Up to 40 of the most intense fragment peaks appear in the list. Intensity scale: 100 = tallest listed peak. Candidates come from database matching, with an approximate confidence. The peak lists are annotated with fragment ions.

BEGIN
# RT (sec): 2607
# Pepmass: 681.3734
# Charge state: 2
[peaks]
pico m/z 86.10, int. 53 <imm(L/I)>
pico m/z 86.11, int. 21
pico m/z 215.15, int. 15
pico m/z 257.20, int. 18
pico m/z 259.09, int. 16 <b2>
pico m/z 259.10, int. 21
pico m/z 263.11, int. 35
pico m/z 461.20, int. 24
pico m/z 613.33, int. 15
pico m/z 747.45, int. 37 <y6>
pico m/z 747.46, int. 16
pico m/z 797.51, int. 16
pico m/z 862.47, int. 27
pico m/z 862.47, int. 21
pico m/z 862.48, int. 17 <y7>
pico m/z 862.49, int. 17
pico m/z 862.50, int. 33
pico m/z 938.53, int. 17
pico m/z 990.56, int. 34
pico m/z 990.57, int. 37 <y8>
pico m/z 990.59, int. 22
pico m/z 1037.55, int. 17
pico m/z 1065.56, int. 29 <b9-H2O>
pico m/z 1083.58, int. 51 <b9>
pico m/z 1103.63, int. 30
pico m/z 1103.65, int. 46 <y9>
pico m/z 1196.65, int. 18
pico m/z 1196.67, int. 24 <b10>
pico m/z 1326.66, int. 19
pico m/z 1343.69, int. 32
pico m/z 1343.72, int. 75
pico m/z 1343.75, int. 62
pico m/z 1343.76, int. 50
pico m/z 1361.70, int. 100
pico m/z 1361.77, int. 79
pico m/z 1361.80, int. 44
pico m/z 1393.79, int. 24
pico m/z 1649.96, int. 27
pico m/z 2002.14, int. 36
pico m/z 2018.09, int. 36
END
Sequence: EEIKDNRVVLF
Estimated confidence: near certain
Modified residues: none
Elemental formula: C61H100N16O19
Monoisotopic mass: 1360.7351 Da
Backbone bonds with an ion: 6 of 10
Protein match: Copine-3 (CPNE3, O75131)
Taxon: Homo sapiens
Neutral mass: 1360.732 Da
Stretches of unproven order: N6-V9

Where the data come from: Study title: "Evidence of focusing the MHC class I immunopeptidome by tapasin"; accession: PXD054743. The sample was obtained from Homo sapiens. Recorded for this sample: strain: LCL 721.220; material: B-lymphoblast cell line; genotype: HLA-B*44:05 with tapasin; extract: MHC class I immunoaffinity purified peptides, acid eluted; fraction: 2. Keep in mind that nobody digested this sample with a protease before measuring it. Mass spectrometer used: TripleTOF 5600.